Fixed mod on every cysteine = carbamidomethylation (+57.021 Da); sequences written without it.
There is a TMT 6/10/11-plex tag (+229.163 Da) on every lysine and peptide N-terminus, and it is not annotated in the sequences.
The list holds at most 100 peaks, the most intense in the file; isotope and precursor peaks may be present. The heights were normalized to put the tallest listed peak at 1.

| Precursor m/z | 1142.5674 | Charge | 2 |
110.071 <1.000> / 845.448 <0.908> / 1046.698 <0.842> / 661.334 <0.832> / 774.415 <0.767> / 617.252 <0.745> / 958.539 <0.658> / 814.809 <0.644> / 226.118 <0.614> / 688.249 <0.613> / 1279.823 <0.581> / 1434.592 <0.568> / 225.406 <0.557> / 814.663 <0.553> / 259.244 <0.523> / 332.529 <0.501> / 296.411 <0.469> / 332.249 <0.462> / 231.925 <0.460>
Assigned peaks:
617.252,y(6)
661.334,b(4)
774.415,b(5) +L
845.448,b(6) +A
958.539,b(7) +L
110.071,immonium H
Sequences that fit:
1. TSENLALTGVDHSLPQDGSN (prob. 90%)
Mods: only the fixed ones
Chemical formula: C92[13C]4H155N26[15N]O37
Theoretical neutral mass: 2283.1182 Da
Intensity explained: 40%
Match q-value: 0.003
Protein match: Cyclin-T1 (CCNT1, O60563)
Taxon: Homo sapiens
Observed mass: 2283.120 Da
Peptide ends: one end was not made by the enzyme
Residues the ladder does not order: T1-N4, T8-L14, P15-N20

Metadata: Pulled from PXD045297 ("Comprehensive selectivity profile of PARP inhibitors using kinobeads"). The sample comes from Homo sapiens. Digest: trypsin.